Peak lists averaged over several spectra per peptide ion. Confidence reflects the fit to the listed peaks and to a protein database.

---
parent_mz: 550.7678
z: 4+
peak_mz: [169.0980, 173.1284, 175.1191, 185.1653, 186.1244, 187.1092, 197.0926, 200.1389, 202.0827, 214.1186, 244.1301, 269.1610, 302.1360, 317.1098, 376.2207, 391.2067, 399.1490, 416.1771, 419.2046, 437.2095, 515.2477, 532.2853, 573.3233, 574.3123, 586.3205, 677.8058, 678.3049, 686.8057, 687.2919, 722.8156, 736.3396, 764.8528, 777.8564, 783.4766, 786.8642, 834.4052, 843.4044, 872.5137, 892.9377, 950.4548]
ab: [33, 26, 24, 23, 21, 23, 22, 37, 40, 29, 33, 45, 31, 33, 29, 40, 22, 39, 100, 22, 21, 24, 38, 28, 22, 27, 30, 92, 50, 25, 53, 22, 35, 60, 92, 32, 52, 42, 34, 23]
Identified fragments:
- 376.2207: y(3) +TQK
- 686.8057: y(12)(2+)
- 736.3396: y(13)(2+) +V
- 786.8642: y(14)(2+) +T
- 843.4044: y(15)(2+) +L
- 892.9377: y(16)(2+) +V
- 950.4548: y(17)(2+) +D
- 214.1186: b(2) +VN
- 416.1771: b(4) +SD
- 515.2477: b(5) +V
- 586.3205: y(5)-NH3
- 677.8058: y(12)-H2O(2+)
- 777.8564: y(14)-H2O(2+)
- 834.4052: y(15)-H2O(2+)
- 197.0926: b(2)-NH3
- 399.1490: b(4)-NH3
- 186.1244: a(2)
- 169.0980: int. VS-H2O
- 187.1092: int. VS
- 202.0827: int. NS
- 302.1360: int. SDV
- 317.1098: int. NSD
- 678.3049: y(12)-H2O(2+) 13C
Best candidate: VNSDVLTVSTVNSQDQVTQK and a potassium ion in place of a proton (+37.956 Da), position not fixed by the fragments (0.90)
Protein's organism: Escherichia coli

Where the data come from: Material from Escherichia coli was analysed. Fragmentation technique: HCD.